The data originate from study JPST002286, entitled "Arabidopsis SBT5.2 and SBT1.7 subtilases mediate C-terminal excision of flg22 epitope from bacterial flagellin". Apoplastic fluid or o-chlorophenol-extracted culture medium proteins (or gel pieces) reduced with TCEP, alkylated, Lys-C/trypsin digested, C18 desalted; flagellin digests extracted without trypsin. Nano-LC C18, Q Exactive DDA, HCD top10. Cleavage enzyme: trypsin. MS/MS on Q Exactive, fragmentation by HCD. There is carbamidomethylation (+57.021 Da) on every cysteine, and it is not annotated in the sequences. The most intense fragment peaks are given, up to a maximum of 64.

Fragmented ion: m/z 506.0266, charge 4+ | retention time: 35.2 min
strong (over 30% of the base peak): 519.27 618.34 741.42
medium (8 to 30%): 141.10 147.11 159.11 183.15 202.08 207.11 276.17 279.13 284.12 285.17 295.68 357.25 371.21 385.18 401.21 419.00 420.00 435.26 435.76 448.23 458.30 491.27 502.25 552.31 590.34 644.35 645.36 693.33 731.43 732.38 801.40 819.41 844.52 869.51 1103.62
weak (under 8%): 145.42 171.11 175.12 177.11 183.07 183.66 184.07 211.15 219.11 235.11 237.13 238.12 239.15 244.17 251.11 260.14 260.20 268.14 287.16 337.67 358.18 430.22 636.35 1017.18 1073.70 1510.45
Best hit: QRYAVNSVSFKPADTPLK, 99%
Modifications: none
Formula: C91H145N25O27
Precursor error: +1.5 ppm
Cleavages seen: 15 of 17
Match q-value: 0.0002
Precursor neutral mass: 2020.077 Da
Order not shown by the fragments: Q1-R2, S9-F10
Labelled peaks: [(741.42, "y7"), (519.27, "b4"), (618.34, "b5"), (458.30, "y4"), (552.31, "y10++"), (590.34, "a5"), (357.25, "y3"), (147.11, "y1"), (869.51, "y8"), (819.41, "b7"), (801.40, "b7-H2O"), (207.11, "int(YA-CO)"), (448.23, "b3"), (1103.62, "y10"), (285.17, "b2"), (502.25, "b4-NH3"), (491.27, "a4"), (276.17, "int(FK)"), (284.12, "int(PAD)"), (401.21, "b7-H2O++"), (732.38, "b6"), (202.08, "int(NS)"), (645.36, "y12++"), (644.35, "y6"), (435.26, "y8++"), (371.21, "y7++"), (183.15, "int(PL-CO)"), (287.16, "y5++"), (260.14, "b4++"), (430.22, "b3-H2O"), (636.35, "y12-H2O++"), (268.14, "b2-NH3"), (211.15, "int(PL)"), (171.11, "int(AV)"), (358.18, "b6-NH3++"), (260.20, "y2"), (235.11, "int(YA)"), (184.07, "int(NS-H2O)")]